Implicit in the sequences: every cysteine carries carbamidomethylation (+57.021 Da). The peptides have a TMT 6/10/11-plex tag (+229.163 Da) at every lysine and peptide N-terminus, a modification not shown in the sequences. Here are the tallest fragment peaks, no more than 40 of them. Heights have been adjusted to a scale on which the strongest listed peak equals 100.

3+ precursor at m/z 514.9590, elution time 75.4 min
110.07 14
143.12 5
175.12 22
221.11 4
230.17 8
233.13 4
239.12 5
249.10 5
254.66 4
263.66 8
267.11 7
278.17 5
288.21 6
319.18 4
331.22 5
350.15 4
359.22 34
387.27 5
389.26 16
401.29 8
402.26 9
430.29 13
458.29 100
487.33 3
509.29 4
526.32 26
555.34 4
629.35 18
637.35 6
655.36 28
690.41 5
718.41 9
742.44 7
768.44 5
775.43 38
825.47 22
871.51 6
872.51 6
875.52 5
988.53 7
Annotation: 175.12 y1 +R; 288.21 y2 +L; 389.26 y3 +T; 526.32 y4 +H; 263.66 y4^2; 655.36 y5 +E; 768.44 y6 +I; 825.47 y7 +G; 988.53 y8 +Y; 359.22 b1 +E; 458.29 b2 +V; 555.34 b3 +P; 718.41 b4 +Y; 775.43 b5 +G; 509.29 y4-NH3; 254.66 y4-H2O^2; 637.35 y5-H2O; 319.18 y5-H2O^2; 331.22 a1; 430.29 a2; 690.41 a4; 221.11 internal HT-H2O; 239.12 internal HT; 249.10 internal EH-H2O; 267.11 internal EH; 110.07 immonium H; 230.17 cleaved tag
Putative peptide: EVPYGIEHTLR - secure
Mods: only the fixed ones
Chemical formula: C67[13C]4H112N17[15N]O20
Precursor mass error: +9.5 ppm
Share of listed intensity explained: 83%
Bonds covered: 10 of 10
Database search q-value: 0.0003
Source protein: Metal dependent phosphohydrolase (Dhaf_1260, B8G1A2)
Protein positions: 16-26
Observed mass: 1541.855 Da

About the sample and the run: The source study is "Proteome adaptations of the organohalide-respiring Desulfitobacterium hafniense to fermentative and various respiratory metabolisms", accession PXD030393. Sample source (organism): Desulfitobacterium hafniense DCB-2. Recorded for this sample: strain: DCB-2; material: cells; extract: OFF-Gel peptide fraction; fraction: 05. Digestion of the proteins employed trypsin. Data were collected with HCD fragmentation on Orbitrap Fusion Lumos.